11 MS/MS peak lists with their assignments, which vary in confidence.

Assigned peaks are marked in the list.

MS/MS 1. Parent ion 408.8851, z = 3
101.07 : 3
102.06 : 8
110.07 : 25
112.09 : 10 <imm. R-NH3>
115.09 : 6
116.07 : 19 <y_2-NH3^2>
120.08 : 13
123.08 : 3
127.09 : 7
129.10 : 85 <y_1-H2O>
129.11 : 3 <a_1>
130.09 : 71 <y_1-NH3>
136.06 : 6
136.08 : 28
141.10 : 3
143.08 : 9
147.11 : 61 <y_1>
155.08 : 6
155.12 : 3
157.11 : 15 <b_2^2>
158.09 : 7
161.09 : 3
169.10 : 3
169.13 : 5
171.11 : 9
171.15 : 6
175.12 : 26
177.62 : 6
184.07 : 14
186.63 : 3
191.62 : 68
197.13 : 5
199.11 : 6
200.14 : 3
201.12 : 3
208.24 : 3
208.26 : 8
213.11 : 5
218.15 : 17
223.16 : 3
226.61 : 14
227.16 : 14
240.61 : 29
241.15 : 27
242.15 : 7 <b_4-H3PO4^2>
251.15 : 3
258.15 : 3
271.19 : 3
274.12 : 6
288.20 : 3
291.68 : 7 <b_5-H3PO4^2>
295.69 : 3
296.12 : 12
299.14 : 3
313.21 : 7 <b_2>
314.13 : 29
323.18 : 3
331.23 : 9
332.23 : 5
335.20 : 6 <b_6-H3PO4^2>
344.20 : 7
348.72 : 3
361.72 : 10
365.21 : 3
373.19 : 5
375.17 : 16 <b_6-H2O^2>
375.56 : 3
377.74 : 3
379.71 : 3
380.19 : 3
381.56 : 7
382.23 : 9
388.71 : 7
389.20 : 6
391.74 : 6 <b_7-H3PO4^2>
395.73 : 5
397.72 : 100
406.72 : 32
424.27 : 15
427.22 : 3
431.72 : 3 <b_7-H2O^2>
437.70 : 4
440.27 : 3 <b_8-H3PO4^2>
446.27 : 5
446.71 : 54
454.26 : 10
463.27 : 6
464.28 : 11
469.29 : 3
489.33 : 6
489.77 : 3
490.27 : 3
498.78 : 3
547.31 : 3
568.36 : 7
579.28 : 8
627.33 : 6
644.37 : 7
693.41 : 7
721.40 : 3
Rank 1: RRTS(+79.97)VSLPTK
Estimated confidence: 0.50
Runners-up: RRT(+79.97)SVSLPTK (prob. 0.30); RRTSVS(+79.97)LPTK (prob. 0.10)
The peaks do not settle the modification site.
Protein's organism: Neurospora crassa

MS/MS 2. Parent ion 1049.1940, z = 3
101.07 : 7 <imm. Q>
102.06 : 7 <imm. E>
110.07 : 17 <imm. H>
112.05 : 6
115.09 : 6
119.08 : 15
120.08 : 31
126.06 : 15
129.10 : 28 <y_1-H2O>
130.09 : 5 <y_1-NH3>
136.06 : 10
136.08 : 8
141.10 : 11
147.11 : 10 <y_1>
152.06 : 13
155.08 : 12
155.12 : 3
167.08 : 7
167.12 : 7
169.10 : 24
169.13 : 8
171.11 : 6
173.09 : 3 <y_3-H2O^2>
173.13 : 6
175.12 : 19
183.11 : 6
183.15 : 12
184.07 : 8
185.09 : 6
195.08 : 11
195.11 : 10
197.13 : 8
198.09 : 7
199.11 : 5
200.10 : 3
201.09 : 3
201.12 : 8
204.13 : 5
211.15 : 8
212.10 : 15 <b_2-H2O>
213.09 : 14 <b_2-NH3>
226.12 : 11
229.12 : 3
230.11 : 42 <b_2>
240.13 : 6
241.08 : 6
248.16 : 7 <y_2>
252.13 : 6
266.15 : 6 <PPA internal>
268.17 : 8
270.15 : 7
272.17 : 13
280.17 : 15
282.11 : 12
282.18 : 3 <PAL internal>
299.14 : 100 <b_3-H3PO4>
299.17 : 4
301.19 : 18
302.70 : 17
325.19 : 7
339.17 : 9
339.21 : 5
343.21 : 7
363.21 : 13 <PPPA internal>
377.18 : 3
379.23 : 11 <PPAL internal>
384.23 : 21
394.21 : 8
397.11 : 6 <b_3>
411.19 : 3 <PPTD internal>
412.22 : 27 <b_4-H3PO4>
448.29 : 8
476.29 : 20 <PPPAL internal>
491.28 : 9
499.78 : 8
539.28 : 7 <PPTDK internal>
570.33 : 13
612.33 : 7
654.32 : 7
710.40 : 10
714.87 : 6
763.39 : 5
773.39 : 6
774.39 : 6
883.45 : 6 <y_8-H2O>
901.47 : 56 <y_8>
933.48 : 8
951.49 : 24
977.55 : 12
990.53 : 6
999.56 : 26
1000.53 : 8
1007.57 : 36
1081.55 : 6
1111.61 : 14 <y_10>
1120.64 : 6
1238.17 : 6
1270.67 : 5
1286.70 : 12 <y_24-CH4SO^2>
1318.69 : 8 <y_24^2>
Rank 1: TQS(+79.97)LPPPALPQLVAEQHM(+15.99)PIPPTDKDTK
Estimated confidence: 0.90
Molecular formula: C136H222N35O46PS | Protein's organism: Neurospora crassa | Stretches of unproven order: T1-Q2, P5-M18, P19-I20, P21-D26

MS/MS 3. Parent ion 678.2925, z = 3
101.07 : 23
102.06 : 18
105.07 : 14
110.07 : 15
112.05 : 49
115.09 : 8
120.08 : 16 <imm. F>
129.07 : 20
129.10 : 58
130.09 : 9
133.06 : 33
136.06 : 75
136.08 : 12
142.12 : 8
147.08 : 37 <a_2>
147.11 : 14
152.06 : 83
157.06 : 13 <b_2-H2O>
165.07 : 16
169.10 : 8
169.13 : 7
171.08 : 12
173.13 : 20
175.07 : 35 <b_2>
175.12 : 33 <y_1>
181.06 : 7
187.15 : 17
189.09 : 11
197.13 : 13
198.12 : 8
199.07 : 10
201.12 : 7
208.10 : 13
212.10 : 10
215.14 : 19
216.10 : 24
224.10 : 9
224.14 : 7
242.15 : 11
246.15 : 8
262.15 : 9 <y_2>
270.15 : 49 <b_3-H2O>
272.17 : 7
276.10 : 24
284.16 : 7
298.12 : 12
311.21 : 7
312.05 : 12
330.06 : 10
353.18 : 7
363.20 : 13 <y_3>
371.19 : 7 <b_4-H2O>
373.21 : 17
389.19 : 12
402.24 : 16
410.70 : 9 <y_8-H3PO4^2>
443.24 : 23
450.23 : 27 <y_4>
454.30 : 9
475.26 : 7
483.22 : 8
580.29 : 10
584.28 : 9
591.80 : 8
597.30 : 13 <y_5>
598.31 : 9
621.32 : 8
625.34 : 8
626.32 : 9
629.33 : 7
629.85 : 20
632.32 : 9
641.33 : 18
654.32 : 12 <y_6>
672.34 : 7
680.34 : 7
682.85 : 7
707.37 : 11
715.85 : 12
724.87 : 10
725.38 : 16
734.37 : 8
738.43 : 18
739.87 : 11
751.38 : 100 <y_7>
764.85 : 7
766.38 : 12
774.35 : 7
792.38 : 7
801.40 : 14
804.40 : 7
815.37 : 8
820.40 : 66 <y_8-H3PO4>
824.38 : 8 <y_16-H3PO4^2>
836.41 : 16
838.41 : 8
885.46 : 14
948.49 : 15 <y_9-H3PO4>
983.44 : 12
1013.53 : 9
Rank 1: SSLTSGSSS(+79.97)IKS(+79.97)PGFSTSR
Estimated confidence: 0.25
Runners-up: SSLTS(+79.97)GSSSIKS(+79.97)PGFSTSR (prob. 0.20); SSLTSGSS(+79.97)SIKS(+79.97)PGFSTSR (prob. 0.20); SSLTSGS(+79.97)SSIKS(+79.97)PGFSTSR (prob. 0.15)
The peaks do not settle the modification site.
Protein's organism: Neurospora crassa

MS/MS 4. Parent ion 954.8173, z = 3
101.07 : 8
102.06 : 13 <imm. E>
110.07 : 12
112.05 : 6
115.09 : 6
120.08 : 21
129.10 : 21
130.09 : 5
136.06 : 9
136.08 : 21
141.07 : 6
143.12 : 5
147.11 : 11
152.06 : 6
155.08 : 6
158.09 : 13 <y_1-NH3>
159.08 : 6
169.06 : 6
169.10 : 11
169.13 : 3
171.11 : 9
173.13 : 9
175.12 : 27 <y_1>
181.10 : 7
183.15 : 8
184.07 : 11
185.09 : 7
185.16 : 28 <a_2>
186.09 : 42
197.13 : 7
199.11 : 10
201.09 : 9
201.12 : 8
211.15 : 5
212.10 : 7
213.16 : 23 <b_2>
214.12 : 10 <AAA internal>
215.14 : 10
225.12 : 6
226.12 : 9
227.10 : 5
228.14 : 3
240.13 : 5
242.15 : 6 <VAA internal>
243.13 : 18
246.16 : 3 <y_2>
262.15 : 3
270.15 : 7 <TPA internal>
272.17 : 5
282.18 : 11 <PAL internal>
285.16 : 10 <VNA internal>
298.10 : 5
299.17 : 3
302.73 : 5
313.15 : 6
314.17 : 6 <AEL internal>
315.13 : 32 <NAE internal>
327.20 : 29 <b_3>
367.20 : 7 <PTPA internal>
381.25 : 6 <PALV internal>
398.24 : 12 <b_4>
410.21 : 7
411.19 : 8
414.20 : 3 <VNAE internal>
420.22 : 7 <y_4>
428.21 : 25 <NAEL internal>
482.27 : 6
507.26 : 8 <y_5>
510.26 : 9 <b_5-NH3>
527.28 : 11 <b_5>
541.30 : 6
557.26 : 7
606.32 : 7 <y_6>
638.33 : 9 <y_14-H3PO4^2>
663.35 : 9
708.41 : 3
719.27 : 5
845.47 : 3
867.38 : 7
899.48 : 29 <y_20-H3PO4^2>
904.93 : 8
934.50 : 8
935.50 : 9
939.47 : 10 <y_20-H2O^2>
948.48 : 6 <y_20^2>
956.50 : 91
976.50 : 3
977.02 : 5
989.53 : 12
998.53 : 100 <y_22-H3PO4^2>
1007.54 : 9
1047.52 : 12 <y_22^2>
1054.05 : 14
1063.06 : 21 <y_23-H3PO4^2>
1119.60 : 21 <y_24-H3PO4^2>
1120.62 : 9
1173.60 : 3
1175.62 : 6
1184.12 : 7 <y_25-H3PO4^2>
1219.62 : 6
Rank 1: LVNAELEPTPALVAAAASGTRGS(+79.97)VSSSAR
Estimated confidence: 0.40
Runners-up: LVNAELEPTPALVAAAAS(+79.97)GTRGSVSSSAR (prob. 0.30); LVNAELEPTPALVAAAASGT(+79.97)RGSVSSSAR (prob. 0.20)
The peaks do not settle the modification site.
Protein's organism: Neurospora crassa

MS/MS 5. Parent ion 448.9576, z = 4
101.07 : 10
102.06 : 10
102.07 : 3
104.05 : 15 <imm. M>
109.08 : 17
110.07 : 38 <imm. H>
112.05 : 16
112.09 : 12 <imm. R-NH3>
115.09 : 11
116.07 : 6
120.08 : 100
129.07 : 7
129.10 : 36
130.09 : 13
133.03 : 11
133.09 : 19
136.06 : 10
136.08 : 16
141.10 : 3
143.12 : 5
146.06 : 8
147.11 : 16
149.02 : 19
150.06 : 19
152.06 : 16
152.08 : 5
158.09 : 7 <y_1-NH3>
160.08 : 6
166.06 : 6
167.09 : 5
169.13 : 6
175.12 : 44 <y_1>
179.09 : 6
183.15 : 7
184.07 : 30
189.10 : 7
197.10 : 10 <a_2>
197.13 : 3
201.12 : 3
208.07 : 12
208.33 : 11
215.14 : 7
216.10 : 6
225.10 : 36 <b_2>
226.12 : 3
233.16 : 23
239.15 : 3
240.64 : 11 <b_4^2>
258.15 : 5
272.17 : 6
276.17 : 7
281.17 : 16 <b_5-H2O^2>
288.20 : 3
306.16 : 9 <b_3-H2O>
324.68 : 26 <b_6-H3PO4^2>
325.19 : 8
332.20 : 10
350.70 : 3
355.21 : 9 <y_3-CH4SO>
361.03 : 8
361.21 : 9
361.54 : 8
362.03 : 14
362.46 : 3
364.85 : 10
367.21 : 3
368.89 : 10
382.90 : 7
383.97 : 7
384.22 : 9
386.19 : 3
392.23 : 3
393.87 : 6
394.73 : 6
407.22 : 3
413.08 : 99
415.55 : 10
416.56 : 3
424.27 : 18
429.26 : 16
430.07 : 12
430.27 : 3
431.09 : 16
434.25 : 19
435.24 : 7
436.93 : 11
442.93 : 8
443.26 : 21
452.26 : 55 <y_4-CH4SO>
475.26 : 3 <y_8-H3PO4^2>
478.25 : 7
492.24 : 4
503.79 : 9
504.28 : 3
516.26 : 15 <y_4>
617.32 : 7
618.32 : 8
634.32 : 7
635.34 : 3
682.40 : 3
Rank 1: SHVRVS(+79.97)PPRT(+79.97)PPM(+15.99)R
Estimated confidence: 0.90
Molecular formula: C69H119N25O25P2S | Protein's organism: Neurospora crassa | Stretches of unproven order: S1-H2, V3-R4, V5-T10, P11-M13

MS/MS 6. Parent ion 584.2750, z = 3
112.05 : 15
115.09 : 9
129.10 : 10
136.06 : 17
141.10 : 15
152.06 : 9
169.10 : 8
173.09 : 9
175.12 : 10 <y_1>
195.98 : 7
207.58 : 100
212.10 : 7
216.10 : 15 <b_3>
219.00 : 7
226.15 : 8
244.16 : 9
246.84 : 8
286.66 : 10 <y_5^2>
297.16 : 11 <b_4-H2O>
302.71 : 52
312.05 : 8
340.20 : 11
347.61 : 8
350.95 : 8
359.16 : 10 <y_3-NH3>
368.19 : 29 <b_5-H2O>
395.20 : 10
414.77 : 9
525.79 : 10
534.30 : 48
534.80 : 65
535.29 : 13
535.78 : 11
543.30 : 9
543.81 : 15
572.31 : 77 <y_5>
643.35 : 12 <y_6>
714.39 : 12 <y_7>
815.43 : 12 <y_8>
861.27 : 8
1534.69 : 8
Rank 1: AGSVAPSAS(+79.97)GATAAPVNSR
Estimated confidence: 0.50
Runners-up: AGSVAPS(+79.97)ASGATAAPVNSR (prob. 0.30); AGS(+79.97)VAPSASGATAAPVNSR (prob. 0.05)
The peaks do not settle the modification site.
Protein's organism: Neurospora crassa

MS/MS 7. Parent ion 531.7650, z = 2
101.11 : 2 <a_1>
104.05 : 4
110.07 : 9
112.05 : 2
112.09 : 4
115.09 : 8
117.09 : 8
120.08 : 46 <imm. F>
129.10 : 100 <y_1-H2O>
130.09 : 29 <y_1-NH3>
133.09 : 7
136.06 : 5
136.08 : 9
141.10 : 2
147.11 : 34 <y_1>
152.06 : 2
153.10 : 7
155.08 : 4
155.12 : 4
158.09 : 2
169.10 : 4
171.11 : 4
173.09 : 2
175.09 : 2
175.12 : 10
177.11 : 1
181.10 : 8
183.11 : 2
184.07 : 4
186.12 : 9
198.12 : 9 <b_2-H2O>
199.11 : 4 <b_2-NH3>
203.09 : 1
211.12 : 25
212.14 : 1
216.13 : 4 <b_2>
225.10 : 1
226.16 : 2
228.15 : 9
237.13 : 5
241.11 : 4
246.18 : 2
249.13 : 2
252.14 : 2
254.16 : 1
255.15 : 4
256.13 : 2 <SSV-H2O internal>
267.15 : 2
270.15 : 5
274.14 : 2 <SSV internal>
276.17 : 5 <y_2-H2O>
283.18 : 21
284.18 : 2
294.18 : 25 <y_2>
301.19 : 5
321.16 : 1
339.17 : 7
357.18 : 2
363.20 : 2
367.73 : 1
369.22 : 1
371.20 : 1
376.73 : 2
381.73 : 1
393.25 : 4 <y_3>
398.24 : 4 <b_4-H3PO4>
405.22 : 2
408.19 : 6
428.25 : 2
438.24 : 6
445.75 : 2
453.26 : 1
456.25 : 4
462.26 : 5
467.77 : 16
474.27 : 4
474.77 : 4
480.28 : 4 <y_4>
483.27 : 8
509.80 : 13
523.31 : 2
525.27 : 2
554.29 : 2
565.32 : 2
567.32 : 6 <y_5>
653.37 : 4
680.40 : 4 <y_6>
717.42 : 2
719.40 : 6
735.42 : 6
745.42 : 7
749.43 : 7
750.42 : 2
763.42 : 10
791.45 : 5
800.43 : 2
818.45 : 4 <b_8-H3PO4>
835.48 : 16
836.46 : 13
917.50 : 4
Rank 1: KSS(+79.97)ISSVFK
Estimated confidence: 0.95
Molecular formula: C44H76N11O17P | Protein's organism: Neurospora crassa | Stretches of unproven order: K1-S2

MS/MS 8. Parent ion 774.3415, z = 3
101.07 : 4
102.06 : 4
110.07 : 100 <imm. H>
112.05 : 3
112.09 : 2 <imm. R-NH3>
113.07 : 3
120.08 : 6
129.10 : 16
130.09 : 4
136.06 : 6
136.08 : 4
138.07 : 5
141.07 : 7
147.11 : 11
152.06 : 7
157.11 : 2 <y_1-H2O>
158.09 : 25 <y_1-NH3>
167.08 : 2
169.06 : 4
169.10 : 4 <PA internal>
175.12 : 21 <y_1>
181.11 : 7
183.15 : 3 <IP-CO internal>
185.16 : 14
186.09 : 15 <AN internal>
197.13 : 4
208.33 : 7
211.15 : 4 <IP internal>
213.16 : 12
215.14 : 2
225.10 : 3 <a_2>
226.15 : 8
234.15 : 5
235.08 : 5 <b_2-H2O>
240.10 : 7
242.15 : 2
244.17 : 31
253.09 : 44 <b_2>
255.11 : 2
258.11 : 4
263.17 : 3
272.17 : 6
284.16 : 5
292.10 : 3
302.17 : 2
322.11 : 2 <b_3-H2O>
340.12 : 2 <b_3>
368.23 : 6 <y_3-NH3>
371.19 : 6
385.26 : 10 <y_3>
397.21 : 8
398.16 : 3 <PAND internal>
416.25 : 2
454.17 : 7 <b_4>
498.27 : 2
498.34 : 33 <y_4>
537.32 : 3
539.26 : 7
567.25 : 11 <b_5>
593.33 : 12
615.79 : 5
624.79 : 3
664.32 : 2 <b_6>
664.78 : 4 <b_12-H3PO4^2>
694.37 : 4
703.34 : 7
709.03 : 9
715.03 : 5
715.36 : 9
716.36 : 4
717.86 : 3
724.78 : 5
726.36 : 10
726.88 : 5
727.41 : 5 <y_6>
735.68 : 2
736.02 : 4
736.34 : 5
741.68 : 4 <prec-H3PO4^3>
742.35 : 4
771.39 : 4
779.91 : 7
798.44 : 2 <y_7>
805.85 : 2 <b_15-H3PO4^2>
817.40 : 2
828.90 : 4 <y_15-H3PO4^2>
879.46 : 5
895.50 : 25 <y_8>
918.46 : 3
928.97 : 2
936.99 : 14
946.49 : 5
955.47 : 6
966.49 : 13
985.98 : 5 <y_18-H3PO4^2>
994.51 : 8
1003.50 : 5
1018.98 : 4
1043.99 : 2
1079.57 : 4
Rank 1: HDSNIPRSNT(+79.97)GS(+79.97)PANDLPLR
Estimated confidence: 0.55
Runners-up: HDSNIPRS(+79.97)NTGS(+79.97)PANDLPLR (prob. 0.30); HDSNIPRS(+79.97)NT(+79.97)GSPANDLPLR (prob. 0.10)
The peaks do not settle the modification site.
Protein's organism: Neurospora crassa

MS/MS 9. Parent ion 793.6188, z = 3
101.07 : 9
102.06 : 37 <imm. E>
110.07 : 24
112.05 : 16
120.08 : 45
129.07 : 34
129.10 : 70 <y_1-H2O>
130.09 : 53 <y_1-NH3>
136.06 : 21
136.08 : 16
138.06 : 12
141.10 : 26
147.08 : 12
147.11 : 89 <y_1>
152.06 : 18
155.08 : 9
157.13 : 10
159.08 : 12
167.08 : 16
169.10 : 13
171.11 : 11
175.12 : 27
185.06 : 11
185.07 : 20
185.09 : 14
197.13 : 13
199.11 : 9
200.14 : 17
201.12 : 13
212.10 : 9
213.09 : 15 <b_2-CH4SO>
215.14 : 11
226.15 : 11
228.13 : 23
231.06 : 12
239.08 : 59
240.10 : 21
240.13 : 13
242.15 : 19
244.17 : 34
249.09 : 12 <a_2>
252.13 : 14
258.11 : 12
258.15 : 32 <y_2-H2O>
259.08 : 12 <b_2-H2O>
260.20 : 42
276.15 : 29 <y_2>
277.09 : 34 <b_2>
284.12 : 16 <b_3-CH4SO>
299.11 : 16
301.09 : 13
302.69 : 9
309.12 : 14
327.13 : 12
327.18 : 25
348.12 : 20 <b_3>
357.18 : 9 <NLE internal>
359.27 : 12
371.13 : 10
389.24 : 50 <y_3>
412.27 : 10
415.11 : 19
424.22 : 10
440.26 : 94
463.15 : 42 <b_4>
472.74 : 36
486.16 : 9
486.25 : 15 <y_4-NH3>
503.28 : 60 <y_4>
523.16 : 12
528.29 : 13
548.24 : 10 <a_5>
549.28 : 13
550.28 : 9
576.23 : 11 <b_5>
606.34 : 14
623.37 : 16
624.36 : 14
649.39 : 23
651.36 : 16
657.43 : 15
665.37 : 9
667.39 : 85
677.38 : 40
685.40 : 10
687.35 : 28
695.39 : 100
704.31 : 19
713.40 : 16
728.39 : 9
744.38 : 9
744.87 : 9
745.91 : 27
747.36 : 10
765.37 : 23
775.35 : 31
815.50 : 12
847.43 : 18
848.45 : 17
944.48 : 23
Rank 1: M(+15.99)EADIDS(+79.97)DDEGDDDAWNLEK
Estimated confidence: 0.90
Molecular formula: C92H136N23O47PS | Protein's organism: Neurospora crassa | Stretches of unproven order: M1-E2, D6-W16

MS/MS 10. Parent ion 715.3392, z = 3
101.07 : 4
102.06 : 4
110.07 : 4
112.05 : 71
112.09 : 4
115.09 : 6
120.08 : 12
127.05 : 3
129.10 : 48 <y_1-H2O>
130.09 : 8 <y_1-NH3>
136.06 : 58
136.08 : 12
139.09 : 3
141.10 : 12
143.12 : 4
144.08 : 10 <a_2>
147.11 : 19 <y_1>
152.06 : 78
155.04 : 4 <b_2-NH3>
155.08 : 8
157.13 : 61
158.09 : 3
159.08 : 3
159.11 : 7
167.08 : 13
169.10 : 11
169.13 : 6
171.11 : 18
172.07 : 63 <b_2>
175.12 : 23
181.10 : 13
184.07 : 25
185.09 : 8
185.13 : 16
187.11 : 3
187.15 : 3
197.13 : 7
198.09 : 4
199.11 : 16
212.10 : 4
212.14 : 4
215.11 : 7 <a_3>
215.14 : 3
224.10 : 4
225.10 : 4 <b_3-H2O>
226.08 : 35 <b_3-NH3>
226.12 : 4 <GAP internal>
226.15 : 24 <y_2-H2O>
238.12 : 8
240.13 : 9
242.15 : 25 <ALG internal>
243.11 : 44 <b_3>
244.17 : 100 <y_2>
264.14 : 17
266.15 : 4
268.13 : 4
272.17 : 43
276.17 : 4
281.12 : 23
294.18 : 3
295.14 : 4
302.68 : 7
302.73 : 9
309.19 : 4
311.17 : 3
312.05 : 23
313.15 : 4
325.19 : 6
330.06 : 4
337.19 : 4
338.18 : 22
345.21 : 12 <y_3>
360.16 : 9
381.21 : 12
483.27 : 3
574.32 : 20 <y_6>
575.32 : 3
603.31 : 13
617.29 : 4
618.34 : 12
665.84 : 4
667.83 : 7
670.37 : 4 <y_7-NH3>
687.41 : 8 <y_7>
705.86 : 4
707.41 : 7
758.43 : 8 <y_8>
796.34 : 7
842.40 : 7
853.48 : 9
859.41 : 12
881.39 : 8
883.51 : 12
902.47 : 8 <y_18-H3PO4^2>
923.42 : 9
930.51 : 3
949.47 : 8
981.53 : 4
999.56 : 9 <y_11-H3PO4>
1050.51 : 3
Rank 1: NGAPTIS(+79.97)PTKSAT(+79.97)ALGATTPK
Estimated confidence: 0.35
Runners-up: NGAPTIS(+79.97)PTKS(+79.97)ATALGATTPK (prob. 0.20); NGAPT(+79.97)ISPTKSAT(+79.97)ALGATTPK (prob. 0.10); NGAPTISPT(+79.97)KSAT(+79.97)ALGATTPK (prob. 0.05)
The peaks do not settle the modification site.

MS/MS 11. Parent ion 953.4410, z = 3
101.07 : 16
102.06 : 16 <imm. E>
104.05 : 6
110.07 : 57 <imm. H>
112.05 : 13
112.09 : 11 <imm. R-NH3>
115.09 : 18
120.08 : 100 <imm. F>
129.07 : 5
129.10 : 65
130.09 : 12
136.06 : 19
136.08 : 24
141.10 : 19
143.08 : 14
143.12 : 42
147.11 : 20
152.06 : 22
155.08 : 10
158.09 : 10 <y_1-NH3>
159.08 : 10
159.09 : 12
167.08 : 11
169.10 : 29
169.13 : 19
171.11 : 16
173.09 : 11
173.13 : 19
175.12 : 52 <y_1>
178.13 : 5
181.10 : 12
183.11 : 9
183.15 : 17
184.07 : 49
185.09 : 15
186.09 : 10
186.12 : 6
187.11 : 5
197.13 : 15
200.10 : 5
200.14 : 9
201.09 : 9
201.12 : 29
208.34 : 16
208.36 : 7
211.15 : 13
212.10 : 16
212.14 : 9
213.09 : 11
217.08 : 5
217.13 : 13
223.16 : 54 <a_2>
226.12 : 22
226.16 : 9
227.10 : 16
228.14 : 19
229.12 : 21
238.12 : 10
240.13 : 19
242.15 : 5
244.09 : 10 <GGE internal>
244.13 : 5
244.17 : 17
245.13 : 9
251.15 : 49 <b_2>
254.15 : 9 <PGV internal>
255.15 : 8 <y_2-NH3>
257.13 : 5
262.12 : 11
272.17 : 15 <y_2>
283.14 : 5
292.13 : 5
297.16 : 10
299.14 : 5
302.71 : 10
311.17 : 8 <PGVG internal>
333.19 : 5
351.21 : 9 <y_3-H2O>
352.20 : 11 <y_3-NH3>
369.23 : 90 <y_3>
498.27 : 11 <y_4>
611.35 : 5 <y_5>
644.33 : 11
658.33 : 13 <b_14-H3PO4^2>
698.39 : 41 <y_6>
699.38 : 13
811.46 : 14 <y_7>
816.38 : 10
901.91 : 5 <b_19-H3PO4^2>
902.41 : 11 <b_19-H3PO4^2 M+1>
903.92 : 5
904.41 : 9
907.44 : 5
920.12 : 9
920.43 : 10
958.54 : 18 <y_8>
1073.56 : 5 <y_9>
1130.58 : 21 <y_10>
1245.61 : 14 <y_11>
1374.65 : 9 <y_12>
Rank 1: HIKPGVGGENGES(+79.97)AAEDGDFISLEPPR
Estimated confidence: 0.99
Molecular formula: C119H185N34O46P | Protein's organism: Neurospora crassa | Stretches of unproven order: H1-I2, K3-A15

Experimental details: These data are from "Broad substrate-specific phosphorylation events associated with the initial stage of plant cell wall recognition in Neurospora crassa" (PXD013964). In terms of species, the sample is from Neurospora crassa. Peptides were produced with trypsin as the protease. Recorded on Q Exactive.